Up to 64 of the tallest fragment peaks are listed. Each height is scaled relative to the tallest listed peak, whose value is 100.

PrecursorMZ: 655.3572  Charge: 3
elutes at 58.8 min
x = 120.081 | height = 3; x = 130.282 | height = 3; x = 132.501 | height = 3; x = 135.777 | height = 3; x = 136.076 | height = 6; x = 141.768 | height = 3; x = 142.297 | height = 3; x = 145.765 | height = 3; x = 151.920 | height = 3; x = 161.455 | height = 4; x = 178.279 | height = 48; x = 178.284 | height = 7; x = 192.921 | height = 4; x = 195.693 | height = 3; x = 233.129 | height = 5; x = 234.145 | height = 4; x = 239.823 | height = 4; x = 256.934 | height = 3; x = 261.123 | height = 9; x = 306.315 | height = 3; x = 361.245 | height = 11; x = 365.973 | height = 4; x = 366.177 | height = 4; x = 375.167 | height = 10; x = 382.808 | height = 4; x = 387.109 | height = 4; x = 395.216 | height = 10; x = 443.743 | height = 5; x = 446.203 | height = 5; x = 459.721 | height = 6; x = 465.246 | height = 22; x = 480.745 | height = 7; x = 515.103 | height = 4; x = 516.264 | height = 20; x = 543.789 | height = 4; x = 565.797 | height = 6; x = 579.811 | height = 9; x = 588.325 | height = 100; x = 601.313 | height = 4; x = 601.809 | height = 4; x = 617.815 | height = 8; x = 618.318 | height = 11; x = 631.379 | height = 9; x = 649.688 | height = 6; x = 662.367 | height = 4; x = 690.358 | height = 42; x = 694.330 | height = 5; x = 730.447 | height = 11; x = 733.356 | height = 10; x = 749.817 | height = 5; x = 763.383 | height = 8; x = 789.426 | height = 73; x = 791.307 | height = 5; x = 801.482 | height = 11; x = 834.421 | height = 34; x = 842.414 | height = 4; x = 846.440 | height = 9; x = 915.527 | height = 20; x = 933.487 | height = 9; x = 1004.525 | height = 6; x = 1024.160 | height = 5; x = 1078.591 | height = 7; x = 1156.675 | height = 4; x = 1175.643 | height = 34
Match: HDLVPAGVPYNAVNGVTLK
Chance of being right: 0.99
Mods: none; Formula: C89H142N24O26; Theoretical neutral mass: 1963.0527 Da; Precursor mass error: -1.5 ppm; Intensity explained: 61%; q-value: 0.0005; Protein: Toxin YeeF (yeeF, O31506); Organism: Bacillus subtilis; Precursor neutral mass: 1963.050 Da; Order not shown by the fragments: H1-L3, P5-G7, N14-V16, T17-K19
Interpreted peaks:
136.08 → imm(Y)
233.13 → b4²⁺
261.12 → int(PY)
361.25 → y3
366.18 → b3
375.17 → int(PYN)
395.22 → b8²⁺
443.74 → b9²⁺
446.20 → int(PYNA)
465.25 → b4
579.81 → y11-NH3²⁺
588.33 → y11²⁺
617.82 → b12²⁺
618.32 → b12²⁺ iso1
631.38 → y6
649.69 → p-NH3³⁺
662.37 → a7
690.36 → b7
730.45 → y7
789.43 → b8
801.48 → y8
915.53 → y9
1078.59 → y10
1175.64 → y11

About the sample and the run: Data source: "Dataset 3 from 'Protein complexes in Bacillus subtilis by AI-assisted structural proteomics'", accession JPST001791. The analysed material came from Bacillus subtilis subsp. subtilis str. 168. Sample details: strain: 168; material: cells, soluble proteome; treatment: in-cell crosslinking with DSSO; extract: crosslinked peptides enriched by cation exchange and size exclusion chromatography. Protease for the digest: trypsin. Mass spectrometer: Orbitrap Fusion Lumos.